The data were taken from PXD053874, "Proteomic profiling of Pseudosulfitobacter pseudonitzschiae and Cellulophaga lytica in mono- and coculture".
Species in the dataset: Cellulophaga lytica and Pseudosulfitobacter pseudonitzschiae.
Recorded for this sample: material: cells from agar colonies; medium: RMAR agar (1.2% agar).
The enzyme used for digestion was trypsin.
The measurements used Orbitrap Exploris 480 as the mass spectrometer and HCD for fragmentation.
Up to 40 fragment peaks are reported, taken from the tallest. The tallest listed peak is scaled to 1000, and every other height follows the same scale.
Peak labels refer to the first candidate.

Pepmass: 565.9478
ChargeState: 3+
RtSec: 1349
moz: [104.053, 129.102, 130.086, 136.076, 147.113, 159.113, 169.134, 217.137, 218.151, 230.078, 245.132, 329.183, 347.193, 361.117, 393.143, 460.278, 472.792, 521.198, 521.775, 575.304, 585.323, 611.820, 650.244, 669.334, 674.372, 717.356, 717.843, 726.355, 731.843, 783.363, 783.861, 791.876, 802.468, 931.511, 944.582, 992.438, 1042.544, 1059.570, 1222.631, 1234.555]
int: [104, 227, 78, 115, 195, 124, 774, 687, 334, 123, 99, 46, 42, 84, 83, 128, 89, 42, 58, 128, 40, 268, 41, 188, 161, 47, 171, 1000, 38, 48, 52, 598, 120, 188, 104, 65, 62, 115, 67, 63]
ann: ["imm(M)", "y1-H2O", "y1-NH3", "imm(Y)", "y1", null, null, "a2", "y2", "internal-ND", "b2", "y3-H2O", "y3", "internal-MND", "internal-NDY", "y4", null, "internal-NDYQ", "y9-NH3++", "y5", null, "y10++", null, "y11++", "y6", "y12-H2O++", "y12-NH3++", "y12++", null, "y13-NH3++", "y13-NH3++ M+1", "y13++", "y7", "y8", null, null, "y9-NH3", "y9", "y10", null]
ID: LMNDYQEKVDLEAK
ID confidence: 99%
Monoisotopic mass: 1694.8185 Da | Precursor mass error: +1.8 ppm | Matched intensity: 81% | Bond coverage: 13 of 13 | From protein: Outer membrane chaperone Skp (OmpH) (Celly_1331, F0RHB7) | Protein positions: 29-42 | Order not shown by the fragments: none